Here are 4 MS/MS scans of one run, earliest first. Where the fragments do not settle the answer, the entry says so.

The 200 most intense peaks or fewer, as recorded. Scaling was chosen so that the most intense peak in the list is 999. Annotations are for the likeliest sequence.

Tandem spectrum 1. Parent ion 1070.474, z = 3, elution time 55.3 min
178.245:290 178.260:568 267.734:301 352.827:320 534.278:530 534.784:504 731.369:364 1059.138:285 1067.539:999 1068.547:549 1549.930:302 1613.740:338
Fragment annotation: y7 = 731.369; y11 = 1067.539; y11^2 = 534.278; y11^2+i = 534.784; y11+i = 1068.547
Assignment: DTTNTNSGSTSSNNSQPSSSSTPPAASGPVTDR
Confidence in the match: 60%
Other possibilities: none
Measured neutral mass: 3208.400 Da

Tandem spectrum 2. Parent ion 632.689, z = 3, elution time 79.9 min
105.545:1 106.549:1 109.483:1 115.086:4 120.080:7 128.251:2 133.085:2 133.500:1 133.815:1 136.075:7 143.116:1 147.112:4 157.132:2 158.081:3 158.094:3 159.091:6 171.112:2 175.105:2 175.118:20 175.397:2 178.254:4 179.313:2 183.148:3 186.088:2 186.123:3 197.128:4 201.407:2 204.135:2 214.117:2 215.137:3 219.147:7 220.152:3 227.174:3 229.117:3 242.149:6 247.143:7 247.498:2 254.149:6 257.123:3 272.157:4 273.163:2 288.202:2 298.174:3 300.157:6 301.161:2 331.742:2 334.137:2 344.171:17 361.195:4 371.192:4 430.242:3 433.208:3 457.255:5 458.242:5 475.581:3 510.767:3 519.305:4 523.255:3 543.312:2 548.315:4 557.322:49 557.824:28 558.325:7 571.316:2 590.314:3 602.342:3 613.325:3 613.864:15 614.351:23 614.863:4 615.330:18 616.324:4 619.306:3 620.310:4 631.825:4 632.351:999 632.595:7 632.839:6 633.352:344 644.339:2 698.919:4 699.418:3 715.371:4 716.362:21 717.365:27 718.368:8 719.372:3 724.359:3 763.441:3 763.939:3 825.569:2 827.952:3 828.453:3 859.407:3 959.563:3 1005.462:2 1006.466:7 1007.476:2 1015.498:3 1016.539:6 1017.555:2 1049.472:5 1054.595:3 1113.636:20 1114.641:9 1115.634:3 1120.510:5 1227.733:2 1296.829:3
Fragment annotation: y1 +R = 175.118; y10 = 959.563; y12 +PG = 1113.636; y12^2 = 557.322; y13^2 +L = 613.864; y15^2 +GI = 698.919; y16^2 +E = 763.441; y17^2 +E = 827.952; b3 +AAV = 242.149; b4 +E = 371.192; y1-NH3 = 158.094; y12-H2O^2 = 548.315; a2 = 115.086; int(AVE) = 300.157; int(AVE)+i = 301.161; y12^2+i = 557.824; y12^2+2i = 558.325; y15^2+i = 699.418; y16^2+i = 763.939; y17^2+i = 828.453; y12+i = 1114.641
Assignment: AAVEEGILPGGGTALVKASR
Confidence in the match: 90%
Other possibilities: none
Mods: none | Molecular formula: C82H142N24O27 | Share of listed intensity explained: 11% | Measured neutral mass: 1895.045 Da

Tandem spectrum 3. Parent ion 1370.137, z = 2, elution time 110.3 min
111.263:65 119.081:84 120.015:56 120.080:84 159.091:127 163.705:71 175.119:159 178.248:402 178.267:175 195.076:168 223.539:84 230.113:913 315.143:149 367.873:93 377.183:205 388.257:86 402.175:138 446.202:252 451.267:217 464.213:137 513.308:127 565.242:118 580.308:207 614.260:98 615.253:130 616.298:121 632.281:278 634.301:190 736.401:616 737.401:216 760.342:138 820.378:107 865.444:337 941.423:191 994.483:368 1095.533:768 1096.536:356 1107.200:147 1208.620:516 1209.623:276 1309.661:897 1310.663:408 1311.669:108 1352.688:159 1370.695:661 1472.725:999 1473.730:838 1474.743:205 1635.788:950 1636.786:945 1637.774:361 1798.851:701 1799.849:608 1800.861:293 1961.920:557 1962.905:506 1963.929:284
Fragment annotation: y1 +R = 175.119; y3 +YL = 451.267; y4 +E = 580.308; y6 +GV = 736.401; y7 +E = 865.444; y8 +E = 994.483; y9 +T = 1095.533; y10 +L = 1208.620; y11 +T = 1309.661; y12 +Y = 1472.725; y13 +Y = 1635.788; y14 +Y = 1798.851; y15 +Y = 1961.920; b2 +TQ = 230.113; b3 +F = 377.183; b4 +S = 464.213; b7 +WQY = 941.423; b4-H2O = 446.202; b5-H2O = 632.281; b6-H2O = 760.342; int(WQ) = 315.143; int(SWQ) = 402.175; int(SWQY) = 565.242; imm(F) = 120.080; imm(W) = 159.091; y6+i = 737.401; y9+i = 1096.536; y10+i = 1209.623; y11+i = 1310.663; y11+2i = 1311.669; y12+i = 1473.730; y12+2i = 1474.743; y13+i = 1636.786; y14+i = 1799.849; y14+2i = 1800.861
Assignment: TQFSWQYYYYTLTEEGVEYLR
Confidence in the match: 99%
Other possibilities: none
Mods: none | Molecular formula: C130H175N27O39 | Share of listed intensity explained: 77% | Measured neutral mass: 2738.259 Da

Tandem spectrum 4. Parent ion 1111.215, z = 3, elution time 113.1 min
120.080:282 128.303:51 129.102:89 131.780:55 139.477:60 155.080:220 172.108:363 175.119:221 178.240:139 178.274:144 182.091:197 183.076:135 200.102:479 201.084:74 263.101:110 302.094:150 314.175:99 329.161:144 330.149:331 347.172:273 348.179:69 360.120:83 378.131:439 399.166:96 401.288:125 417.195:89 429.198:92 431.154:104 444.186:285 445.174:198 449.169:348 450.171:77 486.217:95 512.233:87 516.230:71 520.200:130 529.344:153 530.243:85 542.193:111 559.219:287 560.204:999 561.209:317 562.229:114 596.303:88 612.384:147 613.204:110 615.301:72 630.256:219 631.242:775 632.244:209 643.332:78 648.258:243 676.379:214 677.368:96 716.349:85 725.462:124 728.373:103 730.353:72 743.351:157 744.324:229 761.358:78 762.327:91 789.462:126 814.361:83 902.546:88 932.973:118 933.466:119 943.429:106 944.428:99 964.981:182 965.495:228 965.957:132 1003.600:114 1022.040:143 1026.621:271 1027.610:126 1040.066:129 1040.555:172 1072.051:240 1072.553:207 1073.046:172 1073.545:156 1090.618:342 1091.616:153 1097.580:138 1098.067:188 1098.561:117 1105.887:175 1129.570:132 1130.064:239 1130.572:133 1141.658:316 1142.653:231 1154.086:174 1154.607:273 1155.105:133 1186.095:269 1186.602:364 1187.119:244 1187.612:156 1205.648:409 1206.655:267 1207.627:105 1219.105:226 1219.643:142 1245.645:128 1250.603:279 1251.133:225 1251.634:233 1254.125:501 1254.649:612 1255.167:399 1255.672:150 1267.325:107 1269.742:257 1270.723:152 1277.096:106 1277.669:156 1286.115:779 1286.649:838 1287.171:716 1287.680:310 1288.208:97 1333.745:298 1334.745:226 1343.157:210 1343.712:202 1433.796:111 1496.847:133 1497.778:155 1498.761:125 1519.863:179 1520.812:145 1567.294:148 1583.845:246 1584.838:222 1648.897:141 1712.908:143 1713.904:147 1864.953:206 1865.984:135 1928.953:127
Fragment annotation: y1 +R = 175.119; y3 +LL = 401.288; y4 +Q = 529.344; y5 +M[Oxidation] = 676.379; y6 +I = 789.462; y7 +L = 902.546; y8 +T = 1003.600; y9 +S = 1090.618; y10 +D = 1205.648; y11 +K = 1333.745; y13 +SY = 1583.845; y14 +E = 1712.908; y16 +SE = 1928.953; y16^2 = 964.981; y18^2 +TL = 1072.051; y19^2 +D = 1129.570; y20^2 +L = 1186.095; y21^2 +E = 1250.603; b2 +QA = 200.102; b3 +F = 347.172; b6 +DDA = 648.258; b7 +I = 761.358; y5-CH4SO = 612.384; y6-CH4SO = 725.462; y9-CH4SO = 1026.621; y10-CH4SO = 1141.658; y11-CH4SO = 1269.742; y16-CH4SO = 1864.953; b2-H2O = 182.091; b2-NH3 = 183.076; b3-H2O = 329.161; b3-NH3 = 330.149; b4-H2O = 444.186; b4-NH3 = 445.174; b5-H2O = 559.219; b5-NH3 = 560.204; b6-H2O = 630.256; b6-NH3 = 631.242; b7-NH3 = 744.324; b8-H2O = 814.361; b9-H2O = 943.429; a2 = 172.108; int(AE) = 201.084; int(FD) = 263.101; int(FDD) = 378.131; int(DTLS) = 417.195; int(AELD) = 429.198; imm(F) = 120.080; b3+i = 348.179; b5-NH3+i = 561.209; b6-NH3+i = 632.244; b9-H2O+i = 944.428; y18^2+i = 1072.553; y18^2+2i = 1073.046; y18^2+3i = 1073.545; y9+i = 1091.616; y19^2+i = 1130.064; y19^2+2i = 1130.572; y10-CH4SO+i = 1142.653; y20^2+i = 1186.602; y10+i = 1206.655; y11+i = 1334.745; y13+i = 1584.838; y14+i = 1713.904
Assignment: QAFDDAIAELDTLSEESYKDSTLIM[Oxidation]QLLR
Confidence in the match: 99%
Other possibilities: none
Mods: oxidation on M25 | Molecular formula: C144H231N35O53S | Share of listed intensity explained: 52% | Measured neutral mass: 3330.623 Da

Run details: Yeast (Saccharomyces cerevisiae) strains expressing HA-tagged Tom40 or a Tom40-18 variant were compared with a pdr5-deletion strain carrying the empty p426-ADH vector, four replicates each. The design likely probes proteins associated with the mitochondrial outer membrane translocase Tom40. Sample conditions: organism: Saccharomyces cerevisiae. The protein sample was treated with trypsin for digestion. Frag. method: HCD.